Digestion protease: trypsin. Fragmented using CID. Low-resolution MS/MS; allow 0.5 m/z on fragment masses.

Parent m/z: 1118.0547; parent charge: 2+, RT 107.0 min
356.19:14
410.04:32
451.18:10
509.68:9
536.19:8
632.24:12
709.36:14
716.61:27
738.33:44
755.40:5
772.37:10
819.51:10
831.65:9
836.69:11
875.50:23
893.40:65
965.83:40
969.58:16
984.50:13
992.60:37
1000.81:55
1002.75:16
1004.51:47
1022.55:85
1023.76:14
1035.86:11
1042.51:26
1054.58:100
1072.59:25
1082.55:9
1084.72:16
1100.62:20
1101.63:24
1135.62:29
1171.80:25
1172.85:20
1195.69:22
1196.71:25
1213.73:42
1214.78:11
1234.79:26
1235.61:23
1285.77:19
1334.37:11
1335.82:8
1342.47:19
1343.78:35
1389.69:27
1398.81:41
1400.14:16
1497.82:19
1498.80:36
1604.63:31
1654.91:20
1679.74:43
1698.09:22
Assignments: 819.51 -> y7-NH3 | 875.50 -> y8-H2O | 893.40 -> y8 | 984.50 -> b8-NH3 | 1022.55 -> y9 | 1072.59 -> a9 | 1082.55 -> b9-H2O | 1100.62 -> b9 | 1135.62 -> y10 | 1195.69 -> b10-H2O | 1213.73 -> b10 | 1214.78 -> b10 isotope | 1234.79 -> y11 | 1235.61 -> y11 isotope
Rank 1: VLYFESYVVIEGGM(ox)TNLER
Conf.: probable
Close rivals: none close
Monoisotopic mass: 2234.0929 Da | Matched intensity: 28% | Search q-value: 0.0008 | Neutral mass: 2234.095 Da | Order not fixed by the main ion series: V1-V8, G12-R19